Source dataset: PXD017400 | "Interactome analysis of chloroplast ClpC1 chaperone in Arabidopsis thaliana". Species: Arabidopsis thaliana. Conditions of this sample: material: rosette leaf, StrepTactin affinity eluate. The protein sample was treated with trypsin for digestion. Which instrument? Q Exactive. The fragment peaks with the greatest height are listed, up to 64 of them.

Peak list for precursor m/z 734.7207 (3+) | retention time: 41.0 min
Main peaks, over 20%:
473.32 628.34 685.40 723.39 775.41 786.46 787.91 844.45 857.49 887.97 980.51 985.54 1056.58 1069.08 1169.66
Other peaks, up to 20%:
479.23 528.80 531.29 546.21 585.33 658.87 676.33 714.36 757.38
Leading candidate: EIGQSLEEFLAQATPDKGLR (very high, 99%)
Mods: none | Theoretical neutral mass: 2201.1328 Da | Matched intensity: 81% | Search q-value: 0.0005 | Peptide ends: one end was not made by the enzyme
Fragment ions: 1056.58 -> y10; 887.97 -> y16^2; 980.51 -> y18^2; 787.91 -> y14^2; 857.49 -> y8; 985.54 -> y9; 685.40 -> y6; 786.46 -> y7; 1169.66 -> y11; 844.45 -> y15^2; 723.39 -> y13^2; 473.32 -> y4; 757.38 -> b7; 528.80 -> y10^2; 585.33 -> y11^2; 658.87 -> y12^2